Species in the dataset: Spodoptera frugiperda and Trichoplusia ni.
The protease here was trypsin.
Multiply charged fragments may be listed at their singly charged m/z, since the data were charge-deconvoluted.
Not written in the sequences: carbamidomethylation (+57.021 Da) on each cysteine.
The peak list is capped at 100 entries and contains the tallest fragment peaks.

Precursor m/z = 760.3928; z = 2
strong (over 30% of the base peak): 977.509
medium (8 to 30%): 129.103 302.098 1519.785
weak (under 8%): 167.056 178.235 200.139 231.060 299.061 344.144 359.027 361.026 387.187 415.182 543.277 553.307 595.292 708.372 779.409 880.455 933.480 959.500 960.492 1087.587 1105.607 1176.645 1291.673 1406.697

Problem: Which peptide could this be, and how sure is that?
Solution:
1. LN(+0.98)DAKPTAITSTMR (high)

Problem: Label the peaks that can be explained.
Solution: 595.292 y5 | 708.372 y6 +I | 779.409 y7 +A | 880.455 y8 +T | 977.509 y9 +P | 1105.607 y10 +K | 553.307 y10++ | 1176.645 y11 +A | 1291.673 y12 +D | 1406.697 y13 +N(+0.98) | 344.144 b3 +LN(+0.98)D | 415.182 b4 +A | 543.277 b5 +K | 959.500 y9-H2O | 960.492 y9-NH3 | 1087.587 y10-H2O | 387.187 a4 | 1519.785 p | 200.139 AK internal | 231.060 N(+0.98)D internal | 302.098 N(+0.98)DA internal

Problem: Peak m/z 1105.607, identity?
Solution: The ion y10 accounts for m/z 1105.607: the last 10 residues (KPTAITSTMR), charge 1+.

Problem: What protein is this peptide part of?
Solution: Eukaryotic translation initiation factor 6 (LOC118269199, A0S6A4, Spodoptera frugiperda), residues 224 to 237; number of other genes with the same peptide: 1.

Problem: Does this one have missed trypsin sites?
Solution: The peptide contains none.

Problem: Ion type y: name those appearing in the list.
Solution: y5, y6, y7, y8, y9, y10, y11, y12 and y13.